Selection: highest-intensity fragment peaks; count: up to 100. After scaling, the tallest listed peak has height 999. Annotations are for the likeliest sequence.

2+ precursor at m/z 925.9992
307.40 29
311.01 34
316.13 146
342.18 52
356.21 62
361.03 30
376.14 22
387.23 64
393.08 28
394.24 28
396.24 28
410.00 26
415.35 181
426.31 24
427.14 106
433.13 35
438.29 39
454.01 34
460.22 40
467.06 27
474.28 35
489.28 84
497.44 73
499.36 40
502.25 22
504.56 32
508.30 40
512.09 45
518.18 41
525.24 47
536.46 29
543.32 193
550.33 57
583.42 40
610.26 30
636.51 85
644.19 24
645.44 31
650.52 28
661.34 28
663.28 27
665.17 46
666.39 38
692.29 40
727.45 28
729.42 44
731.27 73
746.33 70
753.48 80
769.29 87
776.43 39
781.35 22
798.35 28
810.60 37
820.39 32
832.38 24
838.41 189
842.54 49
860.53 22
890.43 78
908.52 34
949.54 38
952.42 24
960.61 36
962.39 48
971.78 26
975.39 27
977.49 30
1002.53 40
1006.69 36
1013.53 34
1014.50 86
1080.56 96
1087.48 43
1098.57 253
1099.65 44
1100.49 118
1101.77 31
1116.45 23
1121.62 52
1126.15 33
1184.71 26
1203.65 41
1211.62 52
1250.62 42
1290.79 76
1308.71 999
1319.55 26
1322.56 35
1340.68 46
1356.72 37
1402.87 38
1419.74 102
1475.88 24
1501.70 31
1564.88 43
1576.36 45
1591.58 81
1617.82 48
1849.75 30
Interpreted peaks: 316.13 -> b3, 387.23 -> a4, 415.35 -> b4, 489.28 -> y5, 525.24 -> b5-18, 543.32 -> b5, 753.48 -> b7, 820.39 -> y8-18, 838.41 -> y8, 1013.53 -> b9, 1080.56 -> y10-18, 1098.57 -> y10, 1099.65 -> y10 13C, 1211.62 -> y11, 1290.79 -> y12-18, 1308.71 -> y12, 1419.74 -> y13-17, 1617.82 -> b15
Likeliest peptide: PFAVQPLPYPHDALASK (prob. 0.99)
Monoisotopic mass: 1849.9727 Da; Share of listed intensity explained: 45%; Observed mass: 1849.984 Da

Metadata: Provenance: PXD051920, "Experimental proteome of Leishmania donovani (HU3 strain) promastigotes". The sample was sourced from Leishmania donovani. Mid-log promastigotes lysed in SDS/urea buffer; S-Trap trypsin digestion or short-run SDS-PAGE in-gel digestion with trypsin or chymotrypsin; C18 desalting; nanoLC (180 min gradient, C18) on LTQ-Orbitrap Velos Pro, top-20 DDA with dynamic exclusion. Experimental condition: strain: HU3; material: promastigote cells; time: mid-logarithmic growth phase; medium: RPMI with 10% fetal bovine serum and hemin. The digesting enzyme was trypsin. Measurements were performed with LTQ Orbitrap Velos as the instrument. MS2 resolution: low (0.5 m/z tolerance).